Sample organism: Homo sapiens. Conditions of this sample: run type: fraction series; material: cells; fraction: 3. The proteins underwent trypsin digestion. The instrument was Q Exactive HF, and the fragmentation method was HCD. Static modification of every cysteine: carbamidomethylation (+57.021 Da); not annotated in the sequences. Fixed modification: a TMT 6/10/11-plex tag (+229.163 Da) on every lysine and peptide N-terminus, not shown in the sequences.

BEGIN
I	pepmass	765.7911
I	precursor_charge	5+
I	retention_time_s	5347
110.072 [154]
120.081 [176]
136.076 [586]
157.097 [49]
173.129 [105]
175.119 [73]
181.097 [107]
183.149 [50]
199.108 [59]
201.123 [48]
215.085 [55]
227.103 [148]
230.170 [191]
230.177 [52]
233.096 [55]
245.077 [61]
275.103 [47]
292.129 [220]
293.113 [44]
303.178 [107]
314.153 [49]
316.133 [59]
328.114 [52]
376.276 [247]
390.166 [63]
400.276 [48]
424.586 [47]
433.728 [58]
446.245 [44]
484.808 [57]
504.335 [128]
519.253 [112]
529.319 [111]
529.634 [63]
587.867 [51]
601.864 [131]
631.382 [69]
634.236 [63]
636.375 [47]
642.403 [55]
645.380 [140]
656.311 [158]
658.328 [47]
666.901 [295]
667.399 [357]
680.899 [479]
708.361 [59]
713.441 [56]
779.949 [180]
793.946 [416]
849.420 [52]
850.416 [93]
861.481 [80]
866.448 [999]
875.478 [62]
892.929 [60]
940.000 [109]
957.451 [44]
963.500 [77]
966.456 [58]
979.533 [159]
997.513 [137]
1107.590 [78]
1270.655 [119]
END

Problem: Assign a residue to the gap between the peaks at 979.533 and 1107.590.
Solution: The gap equals 128.057 and corresponds to glutamine (Q), which has a residue mass of 128.059.

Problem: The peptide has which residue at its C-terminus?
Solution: R (arginine).

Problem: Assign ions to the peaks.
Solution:
175.12,y1+
303.18,y2+
519.25,y4+
656.31,y5+
866.45,y7+
433.73,y7++
979.53,y8+
1107.59,y9+
1270.66,y10+
400.28,b2+
529.32,b3+
642.40,b4+
713.44,b5+
484.81,b7++
601.86,b9++
645.38,b10++
680.90,b11++
793.95,b13++
529.63,b13+++
875.48,b14++
940.00,b15++
997.51,b16++
708.36,b17+++
849.42,y7-NH3+
636.38,b10-H2O++
173.13,int TV-CO
199.11,int PE-CO
201.12,int TV
215.09,int TM-H2O
227.10,int PE
233.10,int TM
245.08,int ED
275.10,int EY-H2O
292.13,int YQ
293.11,int EY
390.17,int PEY
634.24,int PEYED
110.07,H immonium
136.08,Y immonium
230.17,intact tag

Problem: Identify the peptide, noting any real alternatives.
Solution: GIELAVRPHSAPEYEDETMTVYQIPIHSEQR
Reliability: 0.99
Other candidates: none close